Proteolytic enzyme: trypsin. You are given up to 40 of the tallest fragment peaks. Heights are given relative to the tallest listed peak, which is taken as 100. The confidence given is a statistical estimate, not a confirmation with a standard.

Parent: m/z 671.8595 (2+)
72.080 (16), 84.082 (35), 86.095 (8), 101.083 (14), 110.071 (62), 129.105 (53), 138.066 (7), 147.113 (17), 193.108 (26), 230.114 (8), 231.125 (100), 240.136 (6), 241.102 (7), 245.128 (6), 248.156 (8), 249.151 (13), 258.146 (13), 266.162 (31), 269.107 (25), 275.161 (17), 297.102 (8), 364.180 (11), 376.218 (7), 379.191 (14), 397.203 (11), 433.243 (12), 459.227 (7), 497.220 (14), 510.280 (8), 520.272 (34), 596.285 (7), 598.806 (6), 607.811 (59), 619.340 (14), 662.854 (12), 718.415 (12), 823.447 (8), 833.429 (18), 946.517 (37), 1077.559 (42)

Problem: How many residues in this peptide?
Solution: 12 residues in total.

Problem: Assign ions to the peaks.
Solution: 110.071 Imm-H, 607.811 y11²⁺, 129.105 y1-H2O, 1077.559 y10, 946.517 y9, 84.082 Imm-K-NH3, 520.272 y5, 266.162 b2, 269.107 int HM, 833.429 y8, 147.113 y1, 72.080 Imm-V, 619.340 y6, 497.220 int HMLD, 379.191 b3-H2O, 258.146 y2-NH3, 662.854 p-H2O²⁺, 718.415 y7, 433.243 y4, 397.203 b3, 230.114 int TQ, 823.447 b7, 86.095 Imm-L/I, 510.280 b4, 376.218 y3, 459.227 int MLDV, 245.128 int ML, 598.806 b11²⁺

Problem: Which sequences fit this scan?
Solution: KHMLDVVSGTQK
Posterior probability: 99%

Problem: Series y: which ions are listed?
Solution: y1, y3, y4, y5, y6, y7, y8, y9, y10 and y11.

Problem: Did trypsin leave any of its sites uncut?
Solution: Yes, 1: after K1.

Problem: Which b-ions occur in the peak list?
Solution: b2, b3, b4, b7 and b11.

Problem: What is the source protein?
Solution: Venom acid phosphatase Acph-1 (Q5BLY5), residues 250 to 261 (other genes whose proteins hold it: 1).